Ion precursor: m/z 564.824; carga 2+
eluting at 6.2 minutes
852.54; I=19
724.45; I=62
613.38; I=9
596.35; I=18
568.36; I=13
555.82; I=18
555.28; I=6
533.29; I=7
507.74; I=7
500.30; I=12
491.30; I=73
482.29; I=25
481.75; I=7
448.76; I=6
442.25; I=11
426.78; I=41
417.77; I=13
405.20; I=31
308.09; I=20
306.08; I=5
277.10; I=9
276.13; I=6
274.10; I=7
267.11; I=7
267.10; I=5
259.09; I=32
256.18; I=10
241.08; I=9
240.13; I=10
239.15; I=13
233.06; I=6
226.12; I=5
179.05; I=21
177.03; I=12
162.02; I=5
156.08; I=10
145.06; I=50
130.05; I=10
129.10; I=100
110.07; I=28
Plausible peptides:
  VRGPSVKKEE	99%
Modifications: none; Chemical formula: C48H85N15O16; Calculated monoisotopic mass: 1127.6299 Da; Explained intensity: 52%; Backbone bonds with an ion: 5 of 9; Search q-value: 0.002; Protein match: B-cell receptor-associated protein 31 (Bcap31, Q61335); Protein positions: 236-245; Protein's organism: Mus musculus; Precursor neutral mass: 1127.633 Da; Order not shown by the fragments: V1-R2, G3-V6
Annotated peaks:
  130.05 y1-H2O
  239.15 b2-NH3
  256.18 b2
  259.09 y2-H2O
  277.10 y2
  405.20 y3
  417.77 b8-H2O^2+
  426.78 b8^2+
  482.29 b9-H2O^2+
  491.30 b9^2+
  533.29 y4
  555.82 parent-H2O^2+
  568.36 a6
  596.35 b6
  724.45 b7
  852.54 b8

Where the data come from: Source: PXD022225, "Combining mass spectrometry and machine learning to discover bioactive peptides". The sample was taken from Mus musculus. The sample: material: liver; strain: C57BL/KS; genotype: Lepr db/+; health: lean control; time: age 15 weeks. The analysis was done without digesting the sample with a protease. Fragmentation = HCD.